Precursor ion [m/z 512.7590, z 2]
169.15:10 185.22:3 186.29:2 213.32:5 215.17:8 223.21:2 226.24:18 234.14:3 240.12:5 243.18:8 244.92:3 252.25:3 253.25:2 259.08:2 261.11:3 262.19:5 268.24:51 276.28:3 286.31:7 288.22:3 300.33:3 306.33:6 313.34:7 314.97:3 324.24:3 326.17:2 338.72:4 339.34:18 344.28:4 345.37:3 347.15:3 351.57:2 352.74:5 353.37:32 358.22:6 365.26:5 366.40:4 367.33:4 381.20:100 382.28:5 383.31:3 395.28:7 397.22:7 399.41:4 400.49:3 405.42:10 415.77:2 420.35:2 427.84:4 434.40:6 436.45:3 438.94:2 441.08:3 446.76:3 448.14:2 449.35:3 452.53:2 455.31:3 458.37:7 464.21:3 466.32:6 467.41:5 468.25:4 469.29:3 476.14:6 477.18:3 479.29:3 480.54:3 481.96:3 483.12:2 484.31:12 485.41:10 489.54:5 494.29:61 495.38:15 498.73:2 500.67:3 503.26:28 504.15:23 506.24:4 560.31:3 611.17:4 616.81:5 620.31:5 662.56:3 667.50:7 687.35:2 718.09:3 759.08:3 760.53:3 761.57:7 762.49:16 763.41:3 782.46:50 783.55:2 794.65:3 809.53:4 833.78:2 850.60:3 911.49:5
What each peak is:
782.46,y6
503.26,b4-H2O
405.42,y3
243.18,b2
215.17,a2
667.50,y5
358.22,b3
306.33,y2
620.31,b5
911.49,y7
850.60,b7
783.55,y6 iso1
Sequences that fit:
1) LEDYVVMR: secure, 99%
PTMs: none; Matched intensity: 18%; Bonds covered: 6 of 7; Order not shown by the fragments: Y4-V5

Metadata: Organism(s): Bacteroides thetaiotaomicron. Cleaved with trypsin. Spectrometer: LTQ Orbitrap Classic. Fragments were measured at unit resolution, so match them within 0.5 m/z.